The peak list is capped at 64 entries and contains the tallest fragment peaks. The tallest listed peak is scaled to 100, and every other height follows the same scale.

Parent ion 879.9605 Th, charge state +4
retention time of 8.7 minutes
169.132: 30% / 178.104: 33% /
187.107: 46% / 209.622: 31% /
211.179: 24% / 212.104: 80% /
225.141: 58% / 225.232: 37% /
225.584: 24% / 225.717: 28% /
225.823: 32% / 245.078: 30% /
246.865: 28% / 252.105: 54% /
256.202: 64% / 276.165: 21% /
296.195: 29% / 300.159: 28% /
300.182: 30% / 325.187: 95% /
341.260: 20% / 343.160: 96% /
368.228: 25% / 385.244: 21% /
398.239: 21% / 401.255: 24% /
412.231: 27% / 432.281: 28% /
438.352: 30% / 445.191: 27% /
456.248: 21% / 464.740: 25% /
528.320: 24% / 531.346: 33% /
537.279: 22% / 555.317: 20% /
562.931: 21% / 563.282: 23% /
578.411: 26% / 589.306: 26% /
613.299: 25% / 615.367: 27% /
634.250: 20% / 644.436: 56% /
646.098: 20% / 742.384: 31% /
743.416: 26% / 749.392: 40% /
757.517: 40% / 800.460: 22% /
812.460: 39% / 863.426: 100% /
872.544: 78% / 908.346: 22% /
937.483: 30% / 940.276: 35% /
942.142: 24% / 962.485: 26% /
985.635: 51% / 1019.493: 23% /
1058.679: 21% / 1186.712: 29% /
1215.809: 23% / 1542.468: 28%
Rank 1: KYGIDATNVGDEGGFAPNILNANEALDLLVTAIK - 90%
Monoisotopic mass: 3515.8148 Da
Order taken from the database: K1-T7, G10-A25, T31-K34
What each peak is: {"PNI internal": 325.187, "LVTA internal": 385.244, "y4": 432.281, "y5": 531.346, "y6": 644.436, "b7": 749.392, "y7": 757.517, "b8": 863.426, "y8": 872.544, "b9": 962.485, "y9": 985.635}

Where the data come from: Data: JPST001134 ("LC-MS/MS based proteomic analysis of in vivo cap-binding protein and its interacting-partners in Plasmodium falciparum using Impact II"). The sample derives from Plasmodium falciparum 3D7. Experimental condition: strain: 3D7. The proteins were cleaved with trypsin. Mass spectrometer: impact II.